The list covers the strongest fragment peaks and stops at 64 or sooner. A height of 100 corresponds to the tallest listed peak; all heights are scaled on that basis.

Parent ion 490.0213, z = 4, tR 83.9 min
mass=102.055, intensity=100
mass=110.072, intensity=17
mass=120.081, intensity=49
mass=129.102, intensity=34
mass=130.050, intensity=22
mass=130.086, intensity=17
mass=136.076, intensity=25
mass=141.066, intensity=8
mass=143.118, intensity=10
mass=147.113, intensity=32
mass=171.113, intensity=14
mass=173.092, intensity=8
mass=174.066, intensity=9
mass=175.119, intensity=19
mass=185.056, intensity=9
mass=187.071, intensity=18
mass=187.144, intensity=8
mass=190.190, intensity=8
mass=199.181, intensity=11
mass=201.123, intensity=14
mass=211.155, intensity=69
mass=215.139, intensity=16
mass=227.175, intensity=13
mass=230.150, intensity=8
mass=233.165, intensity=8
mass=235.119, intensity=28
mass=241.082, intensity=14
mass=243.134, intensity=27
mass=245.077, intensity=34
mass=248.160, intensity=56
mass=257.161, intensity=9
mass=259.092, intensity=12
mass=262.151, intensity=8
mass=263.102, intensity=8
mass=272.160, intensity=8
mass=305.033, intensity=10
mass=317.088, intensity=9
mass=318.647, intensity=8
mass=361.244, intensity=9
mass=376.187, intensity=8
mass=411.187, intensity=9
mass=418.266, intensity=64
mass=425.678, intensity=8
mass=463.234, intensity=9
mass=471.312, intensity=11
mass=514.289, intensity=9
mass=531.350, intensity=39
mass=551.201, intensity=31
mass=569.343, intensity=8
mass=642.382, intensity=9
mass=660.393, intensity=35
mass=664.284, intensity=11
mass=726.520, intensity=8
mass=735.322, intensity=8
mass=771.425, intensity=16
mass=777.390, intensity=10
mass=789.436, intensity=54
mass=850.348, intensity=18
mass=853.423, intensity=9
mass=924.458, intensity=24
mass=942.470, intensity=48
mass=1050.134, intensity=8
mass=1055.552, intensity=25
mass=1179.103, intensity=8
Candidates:
  FIEHGSVTALLEEIGLTK	0.99
Molecular formula: C89H145N21O28
Precursor mass error: -0.4 ppm
Intensity explained: 63%
Cleavages seen: 9 of 17
Protein match: 1-deoxy-D-xylulose-5-phosphate synthase (dxs, P54523)
Species: Bacillus subtilis
Assignments:
mass=102.055, intensity=100, ann=Imm-E
mass=110.072, intensity=17, ann=Imm-H
mass=120.081, intensity=49, ann=Imm-F
mass=129.102, intensity=34, ann=y1-H2O
mass=130.050, intensity=22, ann=n/a
mass=130.086, intensity=17, ann=y1-NH3
mass=136.076, intensity=25, ann=n/a
mass=141.066, intensity=8, ann=n/a
mass=143.118, intensity=10, ann=int(IG-CO)
mass=147.113, intensity=32, ann=y1
mass=171.113, intensity=14, ann=int(IG)
mass=173.092, intensity=8, ann=int(TA)
mass=174.066, intensity=9, ann=n/a
mass=175.119, intensity=19, ann=n/a
mass=185.056, intensity=9, ann=n/a
mass=187.071, intensity=18, ann=n/a
mass=187.144, intensity=8, ann=int(LT-CO)
mass=190.190, intensity=8, ann=n/a
mass=199.181, intensity=11, ann=int(LL-CO)
mass=201.123, intensity=14, ann=y4-NH3^2
mass=211.155, intensity=69, ann=n/a
mass=215.139, intensity=16, ann=int(LT)
mass=227.175, intensity=13, ann=int(LL)
mass=230.150, intensity=8, ann=y2-H2O
mass=233.165, intensity=8, ann=a2
mass=235.119, intensity=28, ann=n/a
mass=241.082, intensity=14, ann=int(EE-H2O)
mass=243.134, intensity=27, ann=int(IE)
mass=245.077, intensity=34, ann=n/a
mass=248.160, intensity=56, ann=y2
mass=257.161, intensity=9, ann=n/a
mass=259.092, intensity=12, ann=int(EE)
mass=262.151, intensity=8, ann=n/a
mass=263.102, intensity=8, ann=n/a
mass=272.160, intensity=8, ann=int(VTA)
mass=305.033, intensity=10, ann=n/a
mass=317.088, intensity=9, ann=n/a
mass=318.647, intensity=8, ann=n/a
mass=361.244, intensity=9, ann=y3
mass=376.187, intensity=8, ann=n/a
mass=411.187, intensity=9, ann=n/a
mass=418.266, intensity=64, ann=y4
mass=425.678, intensity=8, ann=n/a
mass=463.234, intensity=9, ann=n/a
mass=471.312, intensity=11, ann=n/a
mass=514.289, intensity=9, ann=n/a
mass=531.350, intensity=39, ann=y5
mass=551.201, intensity=31, ann=n/a
mass=569.343, intensity=8, ann=n/a
mass=642.382, intensity=9, ann=y6-H2O
mass=660.393, intensity=35, ann=y6
mass=664.284, intensity=11, ann=n/a
mass=726.520, intensity=8, ann=n/a
mass=735.322, intensity=8, ann=n/a
mass=771.425, intensity=16, ann=y7-H2O
mass=777.390, intensity=10, ann=n/a
mass=789.436, intensity=54, ann=y7
mass=850.348, intensity=18, ann=n/a
mass=853.423, intensity=9, ann=b8-H2O
mass=924.458, intensity=24, ann=b9-H2O
mass=942.470, intensity=48, ann=b9
mass=1050.134, intensity=8, ann=n/a
mass=1055.552, intensity=25, ann=b10
mass=1179.103, intensity=8, ann=n/a

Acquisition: Species: Bacillus subtilis subsp. subtilis str. 168. The sample: strain: 168; material: cell debris (insoluble fraction); treatment: in-cell crosslinking with DSSO; fraction: SCX 6, SEC 8. The proteins were cleaved with trypsin. What were the spectra measured on? Q Exactive HF.